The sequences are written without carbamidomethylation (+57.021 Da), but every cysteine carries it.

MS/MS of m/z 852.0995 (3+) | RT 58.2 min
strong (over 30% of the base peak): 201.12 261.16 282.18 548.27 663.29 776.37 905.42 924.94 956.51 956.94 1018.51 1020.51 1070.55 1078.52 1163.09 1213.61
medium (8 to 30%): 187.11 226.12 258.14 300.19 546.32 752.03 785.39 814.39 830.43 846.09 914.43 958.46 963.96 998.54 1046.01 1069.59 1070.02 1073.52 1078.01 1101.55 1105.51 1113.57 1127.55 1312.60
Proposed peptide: KTWVLVTDRADSCEFTVTGLQK - 90%
Mods: only the fixed ones; Formula: C112H180N30O36S; Calculated mass: 2553.2897 Da; Precursor mass error: -5.1 ppm; Backbone bonds with an ion: 7 of 21; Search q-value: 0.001; Source protein: Titin (Ttn, A2ASS6); Position in protein: 14923-14944; Measured neutral mass: 2553.277 Da; Residues whose order the peaks leave open: T7-V17, T18-K22
Fragment ions:
  258.14 y2-NH3
  546.32 y5
  846.09 prec-H2O 3+
  905.42 y16-H2O 2+
  914.43 y16 2+
  963.96 y17 2+
  1020.51 y18 2+
  1070.02 y19 2+
  1163.09 y20 2+
  1213.61 y21 2+
Another precursor seems to contribute: LSVVDQEKVDKFM[+15.9949]IELDGTENK (3+, m/z 851.76): b2 201.12, y2 261.16, b3 300.19, y5 548.27, y6 663.29, y7 776.37, y9 1018.51, y11 1312.60

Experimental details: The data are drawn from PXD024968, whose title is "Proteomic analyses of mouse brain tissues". The sample derives from Mus musculus. Tissue proteins run briefly into an SDS-PAGE gel, single band excised, trypsin digested; label-free shotgun LC-MS/MS on a Q Exactive HF; Mascot search against mouse SwissProt. The protein sample was treated with trypsin for digestion. Spectra from Q Exactive HF, fragmentation method HCD.